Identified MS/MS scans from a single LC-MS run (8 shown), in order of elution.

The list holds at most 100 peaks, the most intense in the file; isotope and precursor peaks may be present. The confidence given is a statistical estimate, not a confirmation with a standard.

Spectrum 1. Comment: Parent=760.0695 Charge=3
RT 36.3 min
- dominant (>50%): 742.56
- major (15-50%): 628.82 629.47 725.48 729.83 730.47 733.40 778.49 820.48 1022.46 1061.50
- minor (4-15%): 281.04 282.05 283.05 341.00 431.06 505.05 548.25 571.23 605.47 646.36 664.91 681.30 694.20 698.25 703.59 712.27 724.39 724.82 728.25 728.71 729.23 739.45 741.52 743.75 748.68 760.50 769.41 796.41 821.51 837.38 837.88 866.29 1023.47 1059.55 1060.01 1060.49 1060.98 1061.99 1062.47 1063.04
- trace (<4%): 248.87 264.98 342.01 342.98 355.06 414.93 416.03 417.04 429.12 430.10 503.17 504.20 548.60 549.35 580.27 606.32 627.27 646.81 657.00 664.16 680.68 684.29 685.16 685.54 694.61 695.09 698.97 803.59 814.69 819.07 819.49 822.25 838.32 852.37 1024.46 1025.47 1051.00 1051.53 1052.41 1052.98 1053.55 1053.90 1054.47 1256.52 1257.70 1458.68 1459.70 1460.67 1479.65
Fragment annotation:
  571.23 b8++
  605.47 y3
  627.27 b3-H2O
  628.82 b9++
  729.83 b11++
  730.47 y11++
  733.40 y4
  819.49 b5
  820.48 y5
  821.51 y5 M+1
  837.38 b13++
  1022.46 y7
  1023.47 y7 M+1
  1256.52 b9
  1257.70 b9 M+1
  1458.68 b11
  1459.70 y11
  1460.67 y11 M+1
Plausible peptides:
#1 [TMTpro]-SRPSSPPQDSDSQGPK[TMTpro] (0.99)

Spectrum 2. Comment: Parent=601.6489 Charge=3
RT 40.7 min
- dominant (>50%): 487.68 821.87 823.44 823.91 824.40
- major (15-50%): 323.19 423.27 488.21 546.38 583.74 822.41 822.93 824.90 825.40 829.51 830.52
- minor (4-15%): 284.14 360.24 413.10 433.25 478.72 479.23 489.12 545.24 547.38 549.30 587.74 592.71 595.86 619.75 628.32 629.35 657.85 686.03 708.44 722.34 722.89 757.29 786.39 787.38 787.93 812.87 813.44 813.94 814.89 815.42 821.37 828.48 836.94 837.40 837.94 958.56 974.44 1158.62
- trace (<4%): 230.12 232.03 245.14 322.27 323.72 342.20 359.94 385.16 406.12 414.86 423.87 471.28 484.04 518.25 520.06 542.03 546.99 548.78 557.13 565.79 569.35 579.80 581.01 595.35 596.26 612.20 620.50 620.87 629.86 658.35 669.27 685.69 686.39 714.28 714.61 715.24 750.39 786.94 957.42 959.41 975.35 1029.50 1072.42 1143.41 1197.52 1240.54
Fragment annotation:
  323.19 y5++
  360.24 y3
  423.27 y7++
  433.25 b1
  478.72 y8-H2O++
  487.68 y8++
  545.24 y9++
  546.38 b2
  628.32 y5-NH3
  629.35 y11++
  657.85 b9++
  686.03 y12++
  714.61 b4
  722.34 b10++
  786.39 b11++
  814.89 b12++
  828.48 y7-NH3
  829.51 b5
  830.52 b5 M+1
  958.56 b6
  959.41 b6 M+1
  974.44 y8
  975.35 y8 M+1
  1158.62 b8
  1240.54 y11-NH3
Plausible peptides:
#1 [TMTpro]-QIPADEAEREQGR (0.99)

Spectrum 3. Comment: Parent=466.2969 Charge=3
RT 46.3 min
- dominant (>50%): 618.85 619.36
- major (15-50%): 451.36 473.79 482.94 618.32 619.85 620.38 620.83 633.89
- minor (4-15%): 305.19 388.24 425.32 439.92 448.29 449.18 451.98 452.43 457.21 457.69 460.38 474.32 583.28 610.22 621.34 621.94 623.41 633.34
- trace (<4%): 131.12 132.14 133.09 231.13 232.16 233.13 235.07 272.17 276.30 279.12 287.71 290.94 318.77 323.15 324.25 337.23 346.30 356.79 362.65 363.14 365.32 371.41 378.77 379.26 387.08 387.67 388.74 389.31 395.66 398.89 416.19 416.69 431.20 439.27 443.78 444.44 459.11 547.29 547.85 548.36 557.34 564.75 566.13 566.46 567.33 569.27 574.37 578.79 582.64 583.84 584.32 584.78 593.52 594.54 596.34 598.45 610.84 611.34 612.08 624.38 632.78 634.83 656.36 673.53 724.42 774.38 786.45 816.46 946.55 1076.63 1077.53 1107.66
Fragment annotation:
  337.23 b3++
  388.24 b4++
  416.19 b5++
  451.36 y1
  473.79 b6++
  548.36 y2-H2O
  557.34 b2-NH3
  566.46 y2
  567.33 y2 M+1
  623.41 y3
  624.38 y3 M+1
  724.42 y4
  946.55 b6
Plausible peptides:
#1 [TMTpro]-RIVTGDK[TMTpro] (0.90)

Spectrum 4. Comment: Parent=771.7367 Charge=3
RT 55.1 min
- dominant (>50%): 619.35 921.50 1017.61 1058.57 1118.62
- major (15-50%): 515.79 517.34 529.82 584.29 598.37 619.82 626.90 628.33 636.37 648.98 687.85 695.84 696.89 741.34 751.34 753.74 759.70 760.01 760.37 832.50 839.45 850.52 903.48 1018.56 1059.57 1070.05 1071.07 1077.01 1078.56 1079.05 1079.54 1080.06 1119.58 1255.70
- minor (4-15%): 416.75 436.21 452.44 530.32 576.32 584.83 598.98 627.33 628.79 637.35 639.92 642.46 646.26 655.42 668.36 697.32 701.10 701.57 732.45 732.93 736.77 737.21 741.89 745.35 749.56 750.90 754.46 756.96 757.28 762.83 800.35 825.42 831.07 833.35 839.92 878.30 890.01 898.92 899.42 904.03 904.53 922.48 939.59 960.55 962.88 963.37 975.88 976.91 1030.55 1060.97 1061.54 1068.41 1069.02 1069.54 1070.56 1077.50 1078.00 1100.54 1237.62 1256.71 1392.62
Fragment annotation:
  436.21 b1
  517.34 y4
  529.82 b7++
  598.37 b8++
  628.33 y11++
  636.37 b3
  637.35 b3 M+1
  639.92 b9-H2O++
  646.26 y5
  648.98 b9++
  668.36 b10-H2O++
  696.89 y12++
  732.45 y13++ or b11-H2O++
  741.34 b11++
  745.35 y6
  749.56 b4
  825.42 b13-H2O++
  832.50 y7
  833.35 y7 M+1
  839.45 y15++
  850.52 b5
  890.01 b14-H2O++
  898.92 b14++
  903.48 b6-H2O
  904.03 y16++
  921.50 b6
  922.48 b6 M+1
  939.59 y17++
  960.55 y8
  1017.61 y9
  1018.56 y9 M+1
  1058.57 b7
  1059.57 b7 M+1
  1070.05 b17++
  1118.62 y10
  1119.58 y10 M+1
  1255.70 y11
  1256.71 y11 M+1
  1392.62 y12
Plausible peptides:
#1 [TMTpro]-MAELTAHHTGQSVEQITR (0.99)

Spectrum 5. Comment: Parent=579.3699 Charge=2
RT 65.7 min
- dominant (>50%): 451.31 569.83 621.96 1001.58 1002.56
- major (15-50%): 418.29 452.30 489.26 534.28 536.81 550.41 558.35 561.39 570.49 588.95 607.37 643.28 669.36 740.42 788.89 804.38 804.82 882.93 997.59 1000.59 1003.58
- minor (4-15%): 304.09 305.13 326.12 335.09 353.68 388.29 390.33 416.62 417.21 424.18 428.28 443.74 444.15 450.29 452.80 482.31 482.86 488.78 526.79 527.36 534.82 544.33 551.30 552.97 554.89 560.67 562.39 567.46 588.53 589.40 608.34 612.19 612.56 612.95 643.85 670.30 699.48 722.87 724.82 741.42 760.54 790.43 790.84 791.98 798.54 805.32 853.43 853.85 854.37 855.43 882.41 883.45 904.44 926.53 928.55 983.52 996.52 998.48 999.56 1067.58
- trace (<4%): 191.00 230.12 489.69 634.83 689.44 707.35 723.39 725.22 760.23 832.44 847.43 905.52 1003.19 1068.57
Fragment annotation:
  230.12 y5++
  390.33 a1
  418.29 b1
  489.26 b2
  558.35 a3
  570.49 parent-H2O++
  669.36 y7
  670.30 y7 M+1
  699.48 b4
  723.39 y8-NH3
  740.42 y8
  741.42 y8 M+1
  798.54 b5
  926.53 b7
  983.52 b8
Plausible peptides:
#1 [TMTpro]-IAPLVGAGR (0.90)

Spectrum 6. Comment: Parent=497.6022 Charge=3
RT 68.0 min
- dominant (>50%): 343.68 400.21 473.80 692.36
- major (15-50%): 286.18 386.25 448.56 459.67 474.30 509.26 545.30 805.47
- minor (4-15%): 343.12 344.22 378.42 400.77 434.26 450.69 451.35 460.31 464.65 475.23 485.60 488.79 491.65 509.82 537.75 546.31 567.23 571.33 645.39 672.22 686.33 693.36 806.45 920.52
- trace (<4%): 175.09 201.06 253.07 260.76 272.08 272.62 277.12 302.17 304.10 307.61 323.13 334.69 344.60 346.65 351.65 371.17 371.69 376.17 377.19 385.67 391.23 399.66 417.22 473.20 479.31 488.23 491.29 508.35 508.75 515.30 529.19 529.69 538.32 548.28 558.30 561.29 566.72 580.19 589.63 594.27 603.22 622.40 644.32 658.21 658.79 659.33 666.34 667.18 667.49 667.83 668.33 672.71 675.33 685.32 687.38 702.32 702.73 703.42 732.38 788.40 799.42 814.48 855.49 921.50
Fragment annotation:
  175.09 y1
  286.18 y2-H2O or b2++
  343.68 b3++
  400.21 b4++ or y3-NH3
  417.22 y3
  434.26 b1
  473.80 b5++
  474.30 y4
  475.23 y4 M+1
  491.65 parent-H2O+++
  509.26 b6++
  537.75 b7++
  545.30 y5
  546.31 y5 M+1
  571.33 b2
  675.33 y6-NH3
  686.33 b3
  687.38 b3 M+1
  692.36 y6
  693.36 y6 M+1
  799.42 b4
  805.47 y7
  806.45 y7 M+1
  920.52 y8
  921.50 y8 M+1
Plausible peptides:
#1 [TMTpro]-EHDLFAGLER (0.99)

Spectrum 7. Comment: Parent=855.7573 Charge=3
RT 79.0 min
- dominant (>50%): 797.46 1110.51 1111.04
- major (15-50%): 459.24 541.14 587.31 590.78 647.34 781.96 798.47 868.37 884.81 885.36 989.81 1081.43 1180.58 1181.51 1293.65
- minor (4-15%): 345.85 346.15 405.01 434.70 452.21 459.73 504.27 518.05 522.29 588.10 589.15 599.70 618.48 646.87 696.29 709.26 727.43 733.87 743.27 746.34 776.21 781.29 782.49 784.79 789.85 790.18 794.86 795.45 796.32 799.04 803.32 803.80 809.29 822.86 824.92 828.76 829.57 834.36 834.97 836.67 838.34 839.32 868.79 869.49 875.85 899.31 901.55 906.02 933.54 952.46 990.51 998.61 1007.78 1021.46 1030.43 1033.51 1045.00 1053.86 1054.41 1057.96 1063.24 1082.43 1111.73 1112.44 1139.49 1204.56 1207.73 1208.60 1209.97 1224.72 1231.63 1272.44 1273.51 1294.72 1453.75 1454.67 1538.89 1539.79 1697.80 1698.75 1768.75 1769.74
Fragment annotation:
  346.15 y3
  434.70 y8++
  459.24 y4
  587.31 y5
  590.78 b9++
  647.34 b10++
  727.43 b11++
  797.46 y7
  798.47 y7 M+1
  839.32 b6
  868.37 y8
  875.85 b14-H2O++
  884.81 b14++
  933.54 b15++
  952.46 b7
  989.81 b16++
  1030.43 y18++
  1045.00 b17-H2O++
  1081.43 b8
  1082.43 b8 M+1
  1110.51 b18++
  1112.44 y10
  1180.58 b9
  1181.51 b9 M+1
  1272.44 y11
  1273.51 y11 M+1
  1293.65 b10
  1294.72 b10 M+1
  1453.75 b11
  1454.67 b11 M+1
  1697.80 b13
  1698.75 b13 M+1
  1768.75 b14
  1769.74 b14 M+1
Plausible peptides:
#1 [TMTpro]-GGSM[Oxidation]ADLEVLC[Carbamidomethyl]DEAPIQIGNR (0.99)

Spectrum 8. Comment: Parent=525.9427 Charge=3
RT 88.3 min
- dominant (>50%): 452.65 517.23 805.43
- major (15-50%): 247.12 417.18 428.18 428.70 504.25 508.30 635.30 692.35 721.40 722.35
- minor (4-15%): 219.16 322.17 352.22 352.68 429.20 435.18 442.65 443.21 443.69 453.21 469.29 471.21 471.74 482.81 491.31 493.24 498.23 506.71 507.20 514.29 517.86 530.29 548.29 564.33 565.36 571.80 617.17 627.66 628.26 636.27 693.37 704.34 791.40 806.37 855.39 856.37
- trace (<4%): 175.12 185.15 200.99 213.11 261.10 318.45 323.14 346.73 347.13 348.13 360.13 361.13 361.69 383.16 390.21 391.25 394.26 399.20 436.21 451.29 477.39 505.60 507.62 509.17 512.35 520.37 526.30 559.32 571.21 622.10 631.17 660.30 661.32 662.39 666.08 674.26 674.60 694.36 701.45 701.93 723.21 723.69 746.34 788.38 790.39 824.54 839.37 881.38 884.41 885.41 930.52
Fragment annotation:
  175.12 y1
  322.17 y2
  346.73 y6++
  417.18 y3-H2O
  428.70 y7++
  435.18 y3
  436.21 y3 M+1
  471.21 b5++
  491.31 b1
  564.33 y4
  628.26 b8++
  635.30 y5
  636.27 y5 M+1
  692.35 y6
  721.40 b3
  855.39 y7
Plausible peptides:
#1 [TMTpro]-WTEYGAELFR (0.90)

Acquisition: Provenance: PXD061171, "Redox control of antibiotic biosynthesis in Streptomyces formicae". Sample: Streptomyces formicae. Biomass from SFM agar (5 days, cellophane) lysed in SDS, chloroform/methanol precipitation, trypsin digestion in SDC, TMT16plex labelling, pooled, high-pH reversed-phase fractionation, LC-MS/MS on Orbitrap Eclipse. The sample: material: whole-cell biomass; medium: SFM agar; time: 5 days growth. Digestion was done with trypsin. Tandem mass spectra were obtained on Orbitrap Eclipse by means of CID fragmentation. Fragment m/z values are accurate only to about 0.5.